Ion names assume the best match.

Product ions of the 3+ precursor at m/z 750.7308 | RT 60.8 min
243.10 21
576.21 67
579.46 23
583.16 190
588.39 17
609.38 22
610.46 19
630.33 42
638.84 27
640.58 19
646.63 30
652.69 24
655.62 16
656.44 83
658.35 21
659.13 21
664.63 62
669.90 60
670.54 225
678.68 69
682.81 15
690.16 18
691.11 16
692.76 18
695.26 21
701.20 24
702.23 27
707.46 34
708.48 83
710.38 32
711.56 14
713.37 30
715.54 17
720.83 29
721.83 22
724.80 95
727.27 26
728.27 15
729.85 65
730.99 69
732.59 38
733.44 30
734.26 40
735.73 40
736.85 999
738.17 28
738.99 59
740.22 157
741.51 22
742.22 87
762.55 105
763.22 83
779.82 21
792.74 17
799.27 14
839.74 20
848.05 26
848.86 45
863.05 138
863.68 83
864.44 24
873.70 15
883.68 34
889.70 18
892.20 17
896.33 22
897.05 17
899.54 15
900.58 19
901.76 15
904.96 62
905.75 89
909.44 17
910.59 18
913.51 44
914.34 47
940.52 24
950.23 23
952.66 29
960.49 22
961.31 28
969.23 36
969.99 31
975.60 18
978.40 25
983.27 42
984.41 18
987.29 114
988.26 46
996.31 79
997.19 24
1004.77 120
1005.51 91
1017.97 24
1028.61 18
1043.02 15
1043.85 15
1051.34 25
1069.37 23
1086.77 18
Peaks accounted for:
848.05	y15^2
904.96	y16^2 +N
1004.77	y18^2 +AQ
243.10	b2 +IE
741.51	b6
Matches:
#1 IEAQNK[Carbamidomethyl]PFDAKSSVFVVDAK (very low)
#2 IEAQNKPFDAK[Carbamidomethyl]SSVFVVDAK (very low)
#3 IEAQNKPFD[Carbamidomethyl]AKSSVFVVDAK (very low)
The doubt is over which residue is modified.
Measured neutral mass: 2249.171 Da

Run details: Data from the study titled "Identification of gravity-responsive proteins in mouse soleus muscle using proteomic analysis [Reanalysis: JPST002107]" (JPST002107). Organism: Mus musculus. Experimental condition: strain: C57BL/6J; material: soleus muscle; treatment: hindlimb unloading. Digestion of the proteins employed trypsin. Instrument used: LTQ Orbitrap Elite. Fragment m/z values are accurate only to about 0.5.